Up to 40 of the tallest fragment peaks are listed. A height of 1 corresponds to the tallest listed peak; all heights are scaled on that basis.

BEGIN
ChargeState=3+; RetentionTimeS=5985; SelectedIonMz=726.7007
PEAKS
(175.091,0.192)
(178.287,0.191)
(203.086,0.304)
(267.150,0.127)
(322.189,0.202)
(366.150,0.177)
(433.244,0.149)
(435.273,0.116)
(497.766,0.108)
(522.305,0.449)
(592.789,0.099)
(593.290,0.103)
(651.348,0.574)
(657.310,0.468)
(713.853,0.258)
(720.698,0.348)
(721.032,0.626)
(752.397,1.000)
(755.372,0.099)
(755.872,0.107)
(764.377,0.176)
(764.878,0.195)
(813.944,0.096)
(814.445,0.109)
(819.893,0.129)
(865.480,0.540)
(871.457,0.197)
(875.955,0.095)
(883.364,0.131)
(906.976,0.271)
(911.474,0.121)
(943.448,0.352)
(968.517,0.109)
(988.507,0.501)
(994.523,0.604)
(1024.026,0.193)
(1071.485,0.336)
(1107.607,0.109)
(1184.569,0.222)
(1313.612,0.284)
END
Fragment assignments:
y(2) +FR: 322.189
y(3) +L: 435.273
y(4) +S: 522.305
y(5) +E: 651.348
y(6) +T: 752.397
y(7) +L: 865.480
y(7)²⁺: 433.244
y(8) +E: 994.523
y(8)²⁺: 497.766
y(9) +I: 1107.607
y(13)²⁺: 813.944
y(14)²⁺ +D: 871.457
y(15)²⁺ +A: 906.976
y(16)²⁺ +Y: 988.507
y(17)²⁺ +A: 1024.026
b(2) +MA: 203.086
b(3) +Y: 366.150
b(9): 1071.485
b(10) +I: 1184.569
b(10)²⁺: 592.789
b(11) +E: 1313.612
b(11)²⁺: 657.310
b(12)²⁺ +L: 713.853
b(13)²⁺ +T: 764.377
b(13)-H2O²⁺: 755.372
b(14)-H2O²⁺: 819.893
a(2): 175.091
parent-H2O³⁺: 720.698
parent-NH3³⁺: 721.032
b(10)²⁺ iso1: 593.290
b(13)-H2O²⁺ iso1: 755.872
b(13)²⁺ iso1: 764.878
y(13)²⁺ iso1: 814.445
Peptide call: MAYADYKDLIELTESLFR
Confidence: 0.99
Molecular formula: C99H152N22O31S
Mass error: +4.0 ppm
Bonds covered: 13 of 17
Measured neutral mass: 2177.080 Da
Peptide ends: one end was not made by the enzyme

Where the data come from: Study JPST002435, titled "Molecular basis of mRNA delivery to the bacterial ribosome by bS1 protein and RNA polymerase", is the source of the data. This sample is of Escherichia coli origin. Sample conditions: fraction: peptide SEC fraction 8. Proteolysis was carried out with trypsin. Fragment spectra were generated by HCD and measured on Orbitrap Fusion Lumos.